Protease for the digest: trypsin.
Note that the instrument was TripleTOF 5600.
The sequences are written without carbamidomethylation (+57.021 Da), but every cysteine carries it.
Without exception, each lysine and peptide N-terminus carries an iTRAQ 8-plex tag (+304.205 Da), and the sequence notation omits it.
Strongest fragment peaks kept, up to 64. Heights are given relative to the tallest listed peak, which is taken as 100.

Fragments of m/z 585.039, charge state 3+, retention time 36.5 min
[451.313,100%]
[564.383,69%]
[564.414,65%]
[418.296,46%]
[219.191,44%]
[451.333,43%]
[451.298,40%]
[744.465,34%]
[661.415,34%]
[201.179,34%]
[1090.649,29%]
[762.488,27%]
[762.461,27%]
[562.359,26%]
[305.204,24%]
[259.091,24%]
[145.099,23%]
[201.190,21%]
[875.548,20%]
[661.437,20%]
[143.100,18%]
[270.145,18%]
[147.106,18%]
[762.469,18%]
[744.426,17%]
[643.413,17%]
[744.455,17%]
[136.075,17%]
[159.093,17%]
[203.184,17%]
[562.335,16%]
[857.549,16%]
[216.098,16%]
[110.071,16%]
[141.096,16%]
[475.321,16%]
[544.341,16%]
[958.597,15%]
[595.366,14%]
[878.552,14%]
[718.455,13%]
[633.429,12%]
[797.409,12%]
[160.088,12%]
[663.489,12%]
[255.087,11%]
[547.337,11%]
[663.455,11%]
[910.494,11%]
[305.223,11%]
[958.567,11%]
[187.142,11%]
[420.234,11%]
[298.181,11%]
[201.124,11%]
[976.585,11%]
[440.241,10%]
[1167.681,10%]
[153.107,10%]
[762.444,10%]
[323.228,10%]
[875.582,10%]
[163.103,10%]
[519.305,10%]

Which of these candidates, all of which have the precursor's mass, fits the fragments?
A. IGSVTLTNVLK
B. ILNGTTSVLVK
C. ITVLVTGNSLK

A (IGSVTLTNVLK). Counting the matched b and y ions gives 10 for A, 3 for B and 2 for C.

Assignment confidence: 0.99
Peaks accounted for:
| m/z | ion |
|---|---|
| 418.296 | b1 |
| 451.313 | y1 |
| 475.321 | b2 |
| 544.341 | b3-H2O |
| 562.359 | b3 |
| 643.413 | b4-H2O |
| 661.415 | b4 |
| 744.455 | b5-H2O |
| 762.469 | b5 |
| 857.549 | b6-H2O |
| 875.548 | b6 |
| 878.552 | y5 |
| 958.597 | b7-H2O |
| 976.585 | b7 |
| 1090.649 | b8 |